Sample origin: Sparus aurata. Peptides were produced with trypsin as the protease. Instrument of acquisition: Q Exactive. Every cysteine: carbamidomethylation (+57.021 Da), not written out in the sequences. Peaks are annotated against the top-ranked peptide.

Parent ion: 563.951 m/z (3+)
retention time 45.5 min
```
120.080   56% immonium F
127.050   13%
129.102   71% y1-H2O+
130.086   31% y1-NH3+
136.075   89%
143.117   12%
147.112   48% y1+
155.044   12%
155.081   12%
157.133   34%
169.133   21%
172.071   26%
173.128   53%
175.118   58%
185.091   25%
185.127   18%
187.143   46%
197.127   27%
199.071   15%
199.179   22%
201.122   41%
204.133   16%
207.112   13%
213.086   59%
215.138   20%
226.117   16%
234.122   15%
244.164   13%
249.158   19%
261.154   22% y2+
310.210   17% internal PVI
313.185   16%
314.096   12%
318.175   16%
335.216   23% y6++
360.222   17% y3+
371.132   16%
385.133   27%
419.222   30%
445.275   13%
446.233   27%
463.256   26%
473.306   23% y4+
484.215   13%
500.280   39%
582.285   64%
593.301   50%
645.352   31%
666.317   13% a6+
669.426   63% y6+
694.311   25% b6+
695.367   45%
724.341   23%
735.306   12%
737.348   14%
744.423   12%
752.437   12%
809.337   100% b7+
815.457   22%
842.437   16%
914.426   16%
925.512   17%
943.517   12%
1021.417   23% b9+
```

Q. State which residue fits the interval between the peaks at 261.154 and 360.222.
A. A difference of 99.068 is observed; it matches valine (V), residue mass 99.068.

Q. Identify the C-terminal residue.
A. Lysine, K.

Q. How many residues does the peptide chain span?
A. A total of 15 residues.

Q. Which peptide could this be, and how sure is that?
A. RFSSSEDPDPVIVNK [99%]
Probably mixed in: GNNFLYTNGK (2+), giving b2+ 172.071, y2+ 204.133, y3+ 318.175, y4+ 419.222, y5+ 582.285, y6+ 695.367, y7+ 842.437